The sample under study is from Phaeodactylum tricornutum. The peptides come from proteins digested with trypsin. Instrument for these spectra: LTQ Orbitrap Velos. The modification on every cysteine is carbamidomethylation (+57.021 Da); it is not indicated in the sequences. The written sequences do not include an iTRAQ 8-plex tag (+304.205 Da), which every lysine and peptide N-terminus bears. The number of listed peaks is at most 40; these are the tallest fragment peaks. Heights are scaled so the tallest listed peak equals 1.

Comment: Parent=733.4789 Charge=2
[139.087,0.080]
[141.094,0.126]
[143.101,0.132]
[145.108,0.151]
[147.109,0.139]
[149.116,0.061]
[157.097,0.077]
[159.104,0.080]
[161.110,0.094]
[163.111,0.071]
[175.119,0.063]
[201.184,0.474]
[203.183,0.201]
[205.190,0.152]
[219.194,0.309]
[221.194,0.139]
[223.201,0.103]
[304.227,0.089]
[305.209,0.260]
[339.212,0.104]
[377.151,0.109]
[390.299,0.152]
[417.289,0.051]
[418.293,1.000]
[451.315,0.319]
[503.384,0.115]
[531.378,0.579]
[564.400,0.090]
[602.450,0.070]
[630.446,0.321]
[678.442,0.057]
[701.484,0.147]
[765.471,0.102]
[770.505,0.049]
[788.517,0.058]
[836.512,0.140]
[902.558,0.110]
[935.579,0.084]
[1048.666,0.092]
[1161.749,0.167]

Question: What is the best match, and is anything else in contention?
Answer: LLVASNLK
Conf.: near certain
Runners-up: nothing close

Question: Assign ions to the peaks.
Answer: y1 at 451.32; y2 at 564.40; y3 at 678.44; y4 at 765.47; y5 at 836.51; y6 at 935.58; y7 at 1048.67; b1 at 418.29; b2 at 531.38; b3 at 630.45; b4 at 701.48; b5 at 788.52; b6 at 902.56; b5-H2O at 770.51; a1 at 390.30; a2 at 503.38; a3 at 602.45; whole tag at 305.21

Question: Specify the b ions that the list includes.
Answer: b1, b2, b3, b4, b5 and b6.